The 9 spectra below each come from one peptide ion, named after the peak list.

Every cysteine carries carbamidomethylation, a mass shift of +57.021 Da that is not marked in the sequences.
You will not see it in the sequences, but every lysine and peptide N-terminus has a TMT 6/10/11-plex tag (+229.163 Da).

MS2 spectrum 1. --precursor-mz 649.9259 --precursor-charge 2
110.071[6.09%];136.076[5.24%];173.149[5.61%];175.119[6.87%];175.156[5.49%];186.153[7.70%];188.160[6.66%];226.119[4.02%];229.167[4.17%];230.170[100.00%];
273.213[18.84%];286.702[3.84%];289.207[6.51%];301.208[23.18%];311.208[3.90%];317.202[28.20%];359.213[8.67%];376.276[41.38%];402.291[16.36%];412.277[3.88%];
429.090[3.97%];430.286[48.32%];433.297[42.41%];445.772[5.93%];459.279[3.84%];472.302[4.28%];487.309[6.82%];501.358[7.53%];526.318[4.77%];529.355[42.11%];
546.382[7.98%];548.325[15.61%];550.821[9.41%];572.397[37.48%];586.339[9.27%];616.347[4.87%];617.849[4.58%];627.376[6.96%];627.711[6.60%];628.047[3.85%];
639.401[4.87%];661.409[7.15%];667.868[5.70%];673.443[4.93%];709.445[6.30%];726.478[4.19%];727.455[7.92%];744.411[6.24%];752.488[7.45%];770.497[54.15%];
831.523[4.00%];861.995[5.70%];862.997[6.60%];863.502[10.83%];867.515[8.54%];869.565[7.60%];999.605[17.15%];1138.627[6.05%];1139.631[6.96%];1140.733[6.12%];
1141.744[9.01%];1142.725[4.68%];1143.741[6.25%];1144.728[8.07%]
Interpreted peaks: 376.28: y1 +K, 572.40: y3 +PV, 673.44: y4 +T, 770.50: y5 +P, 869.57: y6 +V, 317.20: b1 +S, 430.29: b2 +I, 529.36: b3 +V, 727.46: b5 +PT, 752.49: y5-H2O, 412.28: b2-H2O, 709.45: b5-H2O, 289.21: a1, 402.29: a2, 501.36: a3, 230.17: whole tag
Best match: SIVPTPVK
Reliability: 0.99
Alternatives: none in contention
Modifications: only the fixed ones; Error: -0.2 ppm; Bond coverage: 6 of 7; Protein match: Hydroxymethylglutaryl-CoA lyase, mitochondrial (Hmgcl, P97519)

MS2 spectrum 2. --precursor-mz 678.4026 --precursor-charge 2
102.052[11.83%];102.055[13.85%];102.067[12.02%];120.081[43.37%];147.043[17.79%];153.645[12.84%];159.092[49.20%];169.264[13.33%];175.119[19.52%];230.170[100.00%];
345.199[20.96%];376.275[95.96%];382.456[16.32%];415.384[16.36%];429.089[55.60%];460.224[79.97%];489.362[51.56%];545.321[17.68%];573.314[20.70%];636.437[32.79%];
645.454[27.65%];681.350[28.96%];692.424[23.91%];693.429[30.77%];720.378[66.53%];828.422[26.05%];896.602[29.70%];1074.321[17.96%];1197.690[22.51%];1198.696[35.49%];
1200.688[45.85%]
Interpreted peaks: 376.28: y1 +K, 489.36: y2 +L, 636.44: y3 +F, 345.20: b1 +D, 460.22: b2 +D, 573.31: b3 +L, 720.38: b4 +F, 545.32: a3, 120.08: immonium F, 230.17: whole tag
Best match: DDLFFLK
Reliability: 0.99
Alternatives: none in contention
Modifications: only the fixed ones; Error: +0.3 ppm; Bond coverage: 6 of 6; Protein match: Ring finger protein 213 (Rnf213, A0A8I6AKP6)

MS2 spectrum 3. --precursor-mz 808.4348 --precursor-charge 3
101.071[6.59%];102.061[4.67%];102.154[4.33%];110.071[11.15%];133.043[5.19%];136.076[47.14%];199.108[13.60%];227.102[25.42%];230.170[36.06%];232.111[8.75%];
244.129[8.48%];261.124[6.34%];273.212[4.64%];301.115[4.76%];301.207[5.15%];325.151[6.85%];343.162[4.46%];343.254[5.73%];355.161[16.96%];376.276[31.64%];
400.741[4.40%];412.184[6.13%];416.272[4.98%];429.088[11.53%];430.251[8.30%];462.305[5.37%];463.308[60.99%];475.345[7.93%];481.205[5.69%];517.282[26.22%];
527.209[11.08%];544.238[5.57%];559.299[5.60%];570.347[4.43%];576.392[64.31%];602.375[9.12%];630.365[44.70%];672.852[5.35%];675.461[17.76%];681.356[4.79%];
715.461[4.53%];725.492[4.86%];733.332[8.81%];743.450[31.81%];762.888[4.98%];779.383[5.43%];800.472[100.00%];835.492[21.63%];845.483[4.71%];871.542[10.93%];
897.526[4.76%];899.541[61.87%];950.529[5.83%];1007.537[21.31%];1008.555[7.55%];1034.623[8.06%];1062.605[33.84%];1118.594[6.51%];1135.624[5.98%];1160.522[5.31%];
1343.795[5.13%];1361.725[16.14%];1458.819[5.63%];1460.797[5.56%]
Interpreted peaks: 376.28: y1 +K, 463.31: y2 +S, 576.39: y3 +I, 675.46: y4 +V, 835.49: y5 +C, 1007.54: y7 +GD, 681.36: y10^2 +PEQ, 762.89: y11^2 +Y, 301.21: b1 +A, 430.25: b2 +E, 517.28: b3 +S, 630.37: b4 +L, 743.45: b5 +I, 800.47: b6 +G, 899.54: b7 +V, 1062.61: b8 +Y, 559.30: y8-H2O^2, 273.21: a1, 602.38: a4, 715.46: a5, 871.54: a7, 199.11: int PE-CO, 227.10: int PE, 261.12: int YP, 301.12: int QGD, 355.16: int PEQ, 412.18: int PEQG, 527.21: int PEQGD, 101.07: immonium Q, 133.04: immonium C(cam), 136.08: immonium Y, 230.17: whole tag
Best match: AESLIGVYPEQGDCVISK
Reliability: 0.99
Alternatives: none in contention
Modifications: only the fixed ones; Error: +0.3 ppm; Bond coverage: 14 of 17; Protein match: Structural maintenance of chromosomes protein 1A (Smc1a, Q9Z1M9)

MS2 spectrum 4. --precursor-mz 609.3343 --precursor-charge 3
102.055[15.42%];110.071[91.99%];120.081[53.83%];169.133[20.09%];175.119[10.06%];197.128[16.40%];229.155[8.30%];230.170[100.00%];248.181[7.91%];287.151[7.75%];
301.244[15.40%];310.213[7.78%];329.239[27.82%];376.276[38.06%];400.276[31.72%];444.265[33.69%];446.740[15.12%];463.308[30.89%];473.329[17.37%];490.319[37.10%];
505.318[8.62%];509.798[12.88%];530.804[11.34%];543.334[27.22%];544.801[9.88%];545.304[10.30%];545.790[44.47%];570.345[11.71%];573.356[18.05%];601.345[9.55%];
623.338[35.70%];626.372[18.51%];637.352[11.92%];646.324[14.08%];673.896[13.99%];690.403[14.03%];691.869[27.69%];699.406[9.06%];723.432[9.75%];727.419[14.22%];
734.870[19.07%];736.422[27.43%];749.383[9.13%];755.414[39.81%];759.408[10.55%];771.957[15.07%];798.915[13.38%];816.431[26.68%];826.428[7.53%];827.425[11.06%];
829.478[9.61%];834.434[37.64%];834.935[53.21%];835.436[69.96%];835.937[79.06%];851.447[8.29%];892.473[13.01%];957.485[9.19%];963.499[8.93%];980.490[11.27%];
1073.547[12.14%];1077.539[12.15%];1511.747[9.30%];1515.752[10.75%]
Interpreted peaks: 376.28: y1 +K, 463.31: y2 +S, 623.34: y3 +C, 736.42: y4 +L, 851.45: y5 +D, 980.49: y6 +E, 691.87: y9^2 +VFR, 749.38: y10^2 +D, 329.24: b1 +V, 444.27: b2 +D, 543.33: b3 +V, 690.40: b4 +F, 545.79: b7^2 +RED, 829.48: b5-NH3, 1073.55: b7-NH3, 301.24: a1, 102.06: immonium E, 120.08: immonium F, 230.17: whole tag
Best match: VDVFREDLCSK
Reliability: 0.99
Alternatives: none in contention
Modifications: only the fixed ones; Error: +0.1 ppm; Bond coverage: 10 of 10; Protein match: Proteasome activator complex subunit 1 (Psme1, Q63797)

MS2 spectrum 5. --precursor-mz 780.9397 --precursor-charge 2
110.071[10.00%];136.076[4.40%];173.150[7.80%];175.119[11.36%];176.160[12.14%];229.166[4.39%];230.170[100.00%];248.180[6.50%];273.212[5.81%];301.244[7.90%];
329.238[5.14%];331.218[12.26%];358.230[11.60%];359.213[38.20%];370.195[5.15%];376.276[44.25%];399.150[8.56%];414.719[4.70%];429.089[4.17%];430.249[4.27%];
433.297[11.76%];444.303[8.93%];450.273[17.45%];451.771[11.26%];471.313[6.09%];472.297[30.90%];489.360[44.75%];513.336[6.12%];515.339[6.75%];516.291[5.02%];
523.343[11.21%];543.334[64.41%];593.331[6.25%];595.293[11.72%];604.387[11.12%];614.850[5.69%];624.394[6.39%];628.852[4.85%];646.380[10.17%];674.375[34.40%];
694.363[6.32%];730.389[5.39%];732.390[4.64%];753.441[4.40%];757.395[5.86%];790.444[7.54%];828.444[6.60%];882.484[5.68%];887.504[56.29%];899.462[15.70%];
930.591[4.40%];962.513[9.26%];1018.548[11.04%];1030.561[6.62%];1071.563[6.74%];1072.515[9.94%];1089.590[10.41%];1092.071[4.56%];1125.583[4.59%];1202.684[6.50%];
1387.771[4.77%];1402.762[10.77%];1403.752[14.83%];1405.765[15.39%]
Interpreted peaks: 376.28: y1 +K, 489.36: y2 +L, 604.39: y3 +D, 790.44: y5 +GE, 887.50: y6 +P, 1018.55: y7 +M, 1089.59: y8 +A, 359.21: b1 +E, 472.30: b2 +L, 543.33: b3 +A, 674.38: b4 +M, 828.44: b6 +PG, 1072.52: b8 +ED, 1071.56: y8-H2O, 331.22: a1, 444.30: a2, 515.34: a3, 646.38: a4, 399.15: int PGED, 230.17: whole tag
Best match: ELAMPGEDLK
Reliability: 0.99
Alternatives: none in contention
Modifications: only the fixed ones; Error: +0.9 ppm; Bond coverage: 9 of 9

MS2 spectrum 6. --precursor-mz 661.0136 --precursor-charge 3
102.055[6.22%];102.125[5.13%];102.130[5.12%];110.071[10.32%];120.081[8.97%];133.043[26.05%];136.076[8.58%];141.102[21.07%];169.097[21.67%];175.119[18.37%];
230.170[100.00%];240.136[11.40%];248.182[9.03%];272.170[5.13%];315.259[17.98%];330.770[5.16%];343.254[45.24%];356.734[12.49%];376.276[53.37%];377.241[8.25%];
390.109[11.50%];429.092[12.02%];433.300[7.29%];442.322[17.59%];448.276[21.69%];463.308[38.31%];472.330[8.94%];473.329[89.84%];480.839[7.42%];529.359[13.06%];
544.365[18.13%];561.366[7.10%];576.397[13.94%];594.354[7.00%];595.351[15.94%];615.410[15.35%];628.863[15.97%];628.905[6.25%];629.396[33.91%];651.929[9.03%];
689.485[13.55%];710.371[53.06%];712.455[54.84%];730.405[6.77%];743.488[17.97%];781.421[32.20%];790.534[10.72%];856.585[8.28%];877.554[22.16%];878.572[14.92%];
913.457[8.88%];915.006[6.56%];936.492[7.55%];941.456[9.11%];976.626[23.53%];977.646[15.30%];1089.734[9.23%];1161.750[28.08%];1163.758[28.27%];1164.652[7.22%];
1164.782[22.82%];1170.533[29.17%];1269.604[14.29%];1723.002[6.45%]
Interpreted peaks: 376.28: y1 +K, 473.33: y2 +P, 544.37: y3 +A, 615.41: y4 +A, 712.46: y5 +P, 356.73: y5^2, 377.24: b1 +F, 448.28: b2 +A, 595.35: b3 +F, 710.37: b4 +D, 781.42: b5 +A, 941.46: b6 +C, 240.14: int PAA, 390.11: int CND, 120.08: immonium F, 133.04: immonium C(cam), 230.17: whole tag
Best match: FAFDACNDVPAAPK
Reliability: 0.99
Alternatives: none in contention
Modifications: only the fixed ones; Error: +0.4 ppm; Bond coverage: 11 of 13

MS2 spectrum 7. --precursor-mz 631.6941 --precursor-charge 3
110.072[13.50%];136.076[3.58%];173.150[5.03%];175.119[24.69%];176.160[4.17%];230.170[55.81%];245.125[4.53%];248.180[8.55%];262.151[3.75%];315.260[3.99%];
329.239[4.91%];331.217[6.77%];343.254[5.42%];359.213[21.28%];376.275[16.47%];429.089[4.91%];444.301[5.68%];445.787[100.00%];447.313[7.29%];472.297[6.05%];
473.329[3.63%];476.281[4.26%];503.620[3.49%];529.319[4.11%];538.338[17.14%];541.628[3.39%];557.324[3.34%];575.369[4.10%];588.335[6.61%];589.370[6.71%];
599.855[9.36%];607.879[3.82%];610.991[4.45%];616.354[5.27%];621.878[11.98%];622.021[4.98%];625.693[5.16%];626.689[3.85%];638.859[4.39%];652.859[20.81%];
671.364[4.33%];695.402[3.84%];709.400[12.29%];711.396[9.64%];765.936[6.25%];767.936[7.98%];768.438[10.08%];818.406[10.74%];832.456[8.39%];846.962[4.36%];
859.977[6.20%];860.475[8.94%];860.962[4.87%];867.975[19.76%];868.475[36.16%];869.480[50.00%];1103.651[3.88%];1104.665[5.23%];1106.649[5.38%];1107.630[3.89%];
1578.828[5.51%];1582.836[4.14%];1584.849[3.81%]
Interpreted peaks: 175.12: y1 +R, 262.15: y2 +S, 476.28: y4 +LT, 589.37: y5 +I, 538.34: y7^2 +KE, 711.40: y11^2, 767.94: y12^2 +I, 359.21: b1 +E, 472.30: b2 +I, 529.32: b3 +G, 616.35: b4 +S, 818.41: b6 +SD, 588.34: b7^2 +K, 652.86: b8^2 +E, 709.40: b9^2 +I, 765.94: b10^2 +L, 859.98: b12^2 +TS, 245.13: y2-NH3, 331.22: a1, 444.30: a2, 625.69: p-H2O^3, 230.17: whole tag, 768.44: y12^2 iso1, 860.48: b12^2 iso1
Best match: EIGSSDKEILTSR
Reliability: 0.99
Alternatives: none in contention
Modifications: only the fixed ones; Error: -0.8 ppm; Bond coverage: 11 of 12; Protein match: Polyribonucleotide nucleotidyltransferase 1, mitochondrial (Pnpt1, G3V6G7)

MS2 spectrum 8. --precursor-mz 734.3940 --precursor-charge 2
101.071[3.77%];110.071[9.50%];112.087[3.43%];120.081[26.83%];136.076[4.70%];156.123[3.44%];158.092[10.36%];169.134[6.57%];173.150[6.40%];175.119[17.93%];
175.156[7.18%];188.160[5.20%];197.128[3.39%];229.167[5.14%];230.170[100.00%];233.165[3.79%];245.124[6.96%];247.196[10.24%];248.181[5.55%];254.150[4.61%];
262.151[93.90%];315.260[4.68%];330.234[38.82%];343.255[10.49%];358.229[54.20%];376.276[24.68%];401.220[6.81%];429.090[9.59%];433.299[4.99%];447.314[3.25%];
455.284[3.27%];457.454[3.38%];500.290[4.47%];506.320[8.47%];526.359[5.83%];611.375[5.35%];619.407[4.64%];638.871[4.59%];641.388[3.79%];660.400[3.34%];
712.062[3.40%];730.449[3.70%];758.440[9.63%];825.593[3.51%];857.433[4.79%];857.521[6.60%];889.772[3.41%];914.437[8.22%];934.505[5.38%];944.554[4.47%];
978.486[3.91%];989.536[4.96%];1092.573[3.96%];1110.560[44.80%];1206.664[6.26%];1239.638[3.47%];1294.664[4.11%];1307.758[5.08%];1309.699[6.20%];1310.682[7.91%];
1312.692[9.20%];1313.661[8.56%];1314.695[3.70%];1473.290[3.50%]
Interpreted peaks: 175.12: y1 +R, 262.15: y2 +S, 914.44: y8, 1110.56: y10 +PV, 358.23: b1 +Q, 455.28: b2 +P, 611.38: b4 +VG, 758.44: b5 +F, 158.09: y1-NH3, 245.12: y2-NH3, 330.23: a1, 526.36: a3, 730.45: a5, 169.13: int PV-CO, 197.13: int PV, 254.15: int PVG, 401.22: int PVGF, 500.29: int PVGFV, 101.07: immonium Q, 112.09: immonium R-NH3, 120.08: immonium F, 230.17: whole tag
Best match: QPVGFVSFDSR
Reliability: 0.99
Alternatives: none in contention
Modifications: only the fixed ones; Error: +0.9 ppm; Bond coverage: 7 of 10

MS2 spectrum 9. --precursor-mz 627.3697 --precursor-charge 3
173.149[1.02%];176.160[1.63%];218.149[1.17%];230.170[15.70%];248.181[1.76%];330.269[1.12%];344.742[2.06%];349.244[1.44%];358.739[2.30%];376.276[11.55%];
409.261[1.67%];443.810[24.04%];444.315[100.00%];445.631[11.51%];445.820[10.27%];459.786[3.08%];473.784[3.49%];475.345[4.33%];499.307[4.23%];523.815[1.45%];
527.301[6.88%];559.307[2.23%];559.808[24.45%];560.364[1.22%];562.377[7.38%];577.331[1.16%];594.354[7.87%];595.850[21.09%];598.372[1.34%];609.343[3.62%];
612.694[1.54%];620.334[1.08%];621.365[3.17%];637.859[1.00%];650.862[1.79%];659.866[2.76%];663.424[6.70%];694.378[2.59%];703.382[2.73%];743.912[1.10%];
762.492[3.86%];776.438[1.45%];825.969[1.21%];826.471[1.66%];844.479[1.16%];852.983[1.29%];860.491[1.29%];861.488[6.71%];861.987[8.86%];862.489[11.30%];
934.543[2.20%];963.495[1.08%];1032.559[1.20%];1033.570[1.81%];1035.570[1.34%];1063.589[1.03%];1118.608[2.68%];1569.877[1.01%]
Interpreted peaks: 376.28: y1 +K, 475.35: y2 +V, 562.38: y3 +S, 663.42: y4 +T, 762.49: y5 +V, 934.54: y7 +GD, 1063.59: y8 +E, 358.74: b2^2 +KE, 409.26: b3^2 +T, 473.78: b4^2 +E, 1118.61: b6 +GD, 559.81: b6^2, 609.34: b7^2 +V, 659.87: b8^2 +T, 703.38: b9^2 +S, 860.49: y6-NH3, 650.86: b8-H2O^2, 694.38: b9-H2O^2, 743.91: b10-H2O^2, 621.37: p-H2O^3, 230.17: whole tag
Best match: KETEGDVTSVK
Reliability: 0.99
Alternatives: none in contention
Modifications: only the fixed ones; Error: +0.1 ppm; Bond coverage: 8 of 10; Protein match: T-complex protein 1 subunit theta (Cct8, D4ACB8)

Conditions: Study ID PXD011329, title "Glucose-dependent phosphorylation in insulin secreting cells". Sample origin: Rattus norvegicus. Cleavage enzyme: trypsin. Mass spectrometer: LTQ Orbitrap Elite.